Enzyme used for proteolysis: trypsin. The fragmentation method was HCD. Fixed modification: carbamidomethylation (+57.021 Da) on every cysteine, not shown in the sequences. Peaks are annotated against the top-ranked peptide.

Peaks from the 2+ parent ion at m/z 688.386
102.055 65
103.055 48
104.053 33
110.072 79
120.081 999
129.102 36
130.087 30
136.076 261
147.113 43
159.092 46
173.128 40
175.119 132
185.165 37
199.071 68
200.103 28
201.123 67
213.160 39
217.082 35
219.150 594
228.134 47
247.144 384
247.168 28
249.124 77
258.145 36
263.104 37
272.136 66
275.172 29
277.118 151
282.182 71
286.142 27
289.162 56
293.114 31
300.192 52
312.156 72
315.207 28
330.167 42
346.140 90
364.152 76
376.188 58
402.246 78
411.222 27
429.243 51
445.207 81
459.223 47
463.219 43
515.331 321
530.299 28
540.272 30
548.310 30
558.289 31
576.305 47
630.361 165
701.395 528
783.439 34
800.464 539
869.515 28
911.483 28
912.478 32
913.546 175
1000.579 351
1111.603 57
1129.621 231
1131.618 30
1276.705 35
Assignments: 175.12 = y1, 289.16 = y2, 402.25 = y3, 515.33 = y4, 630.36 = y5, 701.40 = y6, 800.46 = y7, 913.55 = y8, 1000.58 = y9, 1129.62 = y10, 247.14 = b2, 376.19 = b3, 463.22 = b4, 576.31 = b5, 272.14 = y2-NH3, 783.44 = y7-NH3, 1111.60 = y10-H2O, 445.21 = b4-H2O, 558.29 = b5-H2O, 219.15 = a2, 548.31 = a5, 173.13 = int(SL-CO), 185.17 = int(LV-CO), 199.07 = int(ES-H2O), 201.12 = int(SL), 213.16 = int(LV), 217.08 = int(ES), 228.13 = int(LN), 249.12 = int(FE-CO), 277.12 = int(FE), 282.18 = int(SLV-H2O), 286.14 = int(VAD), 300.19 = int(SLV), 312.16 = int(ESL-H2O), 330.17 = int(ESL), 346.14 = int(FES-H2O), 364.15 = int(FES), 102.06 = Imm-E, 120.08 = Imm-F
Match: VFESLVADLLNR
Probability correct: 99%
Competing matches: none close
PTMs: none
Elemental formula: C62H102N16O19
Monoisotopic mass: 1374.7507 Da
Backbone bonds with an ion: 10 of 11
Order not shown by the fragments: V1-F2